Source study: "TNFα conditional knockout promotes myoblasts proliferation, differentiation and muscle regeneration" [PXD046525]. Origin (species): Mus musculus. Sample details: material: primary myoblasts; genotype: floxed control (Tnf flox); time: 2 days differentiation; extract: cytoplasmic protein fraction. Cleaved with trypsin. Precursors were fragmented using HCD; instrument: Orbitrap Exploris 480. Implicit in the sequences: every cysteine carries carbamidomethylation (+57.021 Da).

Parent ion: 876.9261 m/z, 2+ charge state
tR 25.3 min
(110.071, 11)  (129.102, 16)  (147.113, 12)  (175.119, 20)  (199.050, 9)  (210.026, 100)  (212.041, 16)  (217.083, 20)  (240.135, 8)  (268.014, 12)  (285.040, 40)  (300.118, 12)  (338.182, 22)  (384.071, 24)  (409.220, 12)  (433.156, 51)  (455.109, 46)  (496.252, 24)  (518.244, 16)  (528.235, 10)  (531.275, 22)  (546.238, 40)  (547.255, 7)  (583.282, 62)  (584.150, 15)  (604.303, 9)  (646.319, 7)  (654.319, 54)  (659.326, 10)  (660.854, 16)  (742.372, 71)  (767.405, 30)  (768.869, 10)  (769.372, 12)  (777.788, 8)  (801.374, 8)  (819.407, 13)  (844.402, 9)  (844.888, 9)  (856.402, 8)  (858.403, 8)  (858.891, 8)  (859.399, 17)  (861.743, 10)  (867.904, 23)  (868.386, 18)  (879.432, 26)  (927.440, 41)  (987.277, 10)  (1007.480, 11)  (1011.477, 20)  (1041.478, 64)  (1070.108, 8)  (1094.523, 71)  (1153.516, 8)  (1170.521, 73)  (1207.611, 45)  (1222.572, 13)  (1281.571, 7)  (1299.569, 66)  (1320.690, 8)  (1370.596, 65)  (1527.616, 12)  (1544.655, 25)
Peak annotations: 147.11 -> y1; 531.28 -> y5; 742.37 -> y7; 879.43 -> y8; 1007.48 -> y9; 1094.52 -> y10; 1207.61 -> y11; 604.30 -> y11++; 1320.69 -> y12; 660.85 -> y12++; 819.41 -> y15++; 217.08 -> b2; 433.16 -> b4; 546.24 -> b5; 659.33 -> b6; 1011.48 -> b9; 1222.57 -> b11; 129.10 -> y1-H2O; 300.12 -> b3-H2O; 528.24 -> b5-H2O; 856.40 -> b8-H2O; 518.24 -> a5; 867.90 -> prec-H2O++; 110.07 -> imm H
Potential peptides: {"DTTDIISQHPNPSAEK": "very strong"}
Mods: none | Chemical formula: C73H117N21O29 | Theoretical neutral mass: 1751.8326 Da | Mass error: +2.9 ppm | Bond coverage: 10 of 15 | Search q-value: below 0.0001 | Protein match: TBC1 domain family member 2B (Tbc1d2b, Q3U0J8) | Neutral mass: 1751.838 Da